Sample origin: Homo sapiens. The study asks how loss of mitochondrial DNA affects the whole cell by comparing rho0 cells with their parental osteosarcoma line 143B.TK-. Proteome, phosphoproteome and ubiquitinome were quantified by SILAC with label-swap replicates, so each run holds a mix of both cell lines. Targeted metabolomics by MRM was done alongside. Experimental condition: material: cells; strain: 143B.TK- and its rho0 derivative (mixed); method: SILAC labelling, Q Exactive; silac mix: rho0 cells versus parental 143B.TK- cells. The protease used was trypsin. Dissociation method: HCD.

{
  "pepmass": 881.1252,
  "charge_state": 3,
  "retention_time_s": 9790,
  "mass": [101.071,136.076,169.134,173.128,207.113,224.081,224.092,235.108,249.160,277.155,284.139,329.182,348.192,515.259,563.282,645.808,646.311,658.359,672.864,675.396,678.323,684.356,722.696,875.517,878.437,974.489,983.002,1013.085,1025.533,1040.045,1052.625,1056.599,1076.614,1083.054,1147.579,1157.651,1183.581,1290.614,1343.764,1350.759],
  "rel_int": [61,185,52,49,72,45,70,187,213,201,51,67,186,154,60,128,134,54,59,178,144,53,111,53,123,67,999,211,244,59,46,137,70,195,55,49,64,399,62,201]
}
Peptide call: AYIQSLPPRQPVPWETVYPGADR at M+1 (90%)
Calculated mass: 2639.3496 Da
Intensity explained: 73%
Protein's organism: Homo sapiens
Assignments:
515.259 y5
678.323 y6
878.437 y8
1290.614 y11
645.808 y11++
983.002 y17++
1083.054 y19++
235.108 b2
348.192 b3
563.282 b5
1350.759 b12
974.489 y17-NH3++
658.359 b6-H2O
207.113 a2
249.160 int YI-CO
277.155 int YI
284.139 int PW
329.182 int IQS
675.396 int PPRQPV
101.071 imm Q
136.076 imm Y
646.311 y11++ isotope